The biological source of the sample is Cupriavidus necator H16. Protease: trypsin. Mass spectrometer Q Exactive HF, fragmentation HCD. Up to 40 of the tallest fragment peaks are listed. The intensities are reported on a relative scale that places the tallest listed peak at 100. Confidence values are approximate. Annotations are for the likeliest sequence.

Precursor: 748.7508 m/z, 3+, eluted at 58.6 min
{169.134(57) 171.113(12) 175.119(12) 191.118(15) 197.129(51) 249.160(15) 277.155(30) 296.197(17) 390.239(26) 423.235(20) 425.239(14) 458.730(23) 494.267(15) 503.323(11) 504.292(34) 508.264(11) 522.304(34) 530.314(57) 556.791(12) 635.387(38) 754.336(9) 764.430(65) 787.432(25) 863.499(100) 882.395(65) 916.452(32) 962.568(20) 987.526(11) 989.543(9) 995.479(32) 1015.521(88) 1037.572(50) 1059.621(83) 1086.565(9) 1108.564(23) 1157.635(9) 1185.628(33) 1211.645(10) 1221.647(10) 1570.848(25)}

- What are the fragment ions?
  863.50 y7, 1059.62 y9, 764.43 y6, 530.31 y9^2, 169.13 internal PV-CO, 197.13 internal PV, 1037.57 y19^2, 635.39 y5, 504.29 y4-H2O, 522.30 y4, 1185.63 b12, 1570.85 y14, 962.57 y8, 423.24 y3, 296.20 internal VPV, 425.24 internal PVVE, 175.12 y1, 171.11 b2, 1086.57 b11, 1157.64 a12

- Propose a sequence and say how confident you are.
  GIPVGIHPEEGVPVVEIVFTR
P(correct): 99%
Other contenders: nothing close

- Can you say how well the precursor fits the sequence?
  The calculated m/z equals 748.7511; accordingly, the error equals -0.4 ppm.

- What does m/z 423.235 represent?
  Ion y3 is the peak at m/z 423.235: the last 3 residues (FTR), charge 1+.